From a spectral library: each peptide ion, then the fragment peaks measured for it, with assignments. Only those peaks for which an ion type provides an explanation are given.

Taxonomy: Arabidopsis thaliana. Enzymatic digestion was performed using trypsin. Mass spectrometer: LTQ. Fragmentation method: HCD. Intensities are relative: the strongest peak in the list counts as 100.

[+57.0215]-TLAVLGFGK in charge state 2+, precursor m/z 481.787
120.081 17 immonium F
129.102 10 y1-H2O
130.086 4 y1-NH3
131.081 38 a1
143.118 7 int AV-CO
147.113 7 y1
157.133 2 int LA-CO
159.077 1 b1
171.113 5 int AV
177.102 2 int GF-CO
185.129 2 int LA
185.165 2 int VL-CO
186.123 6 y2-H2O
187.107 2 y2-NH3
204.134 21 y2
205.097 2 int GF
213.160 2 int VL
244.165 100 a2
254.150 4 b2-H2O
262.118 1 int GFG
270.181 3 int VLG
272.160 20 b2
284.196 4 int LAV
318.180 2 int LGF
341.219 9 int AVLG
343.197 10 b3
351.202 15 y3
375.202 4 int LGFG
408.224 37 y4
442.265 2 b4
521.308 38 y5
620.376 20 y6
691.413 70 y7
804.498 12 y8
Probability correct: 0.85

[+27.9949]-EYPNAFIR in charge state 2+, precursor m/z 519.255
120.081 16 immonium F
136.076 100 immonium Y
158.093 4 y1-NH3
175.119 20 y1
184.108 3 int PN-CO
212.103 15 int PN
233.165 1 int FI-CO
261.159 1 int FI
271.177 2 y2-NH3
283.139 8 int PNA
288.202 8 y2
303.097 13 b2-H2O
333.153 1 int NAF
350.693 10 y6-NH3++
359.206 25 y6++
418.244 2 y3-NH3
430.208 5 int PNAF
435.272 10 y3
506.309 18 y4
510.249 1 prec-H2O++
603.326 8 y5-NH3
620.352 39 y5
700.377 7 y6-NH3
717.404 79 y6
880.463 1 y7
Probability correct: 0.85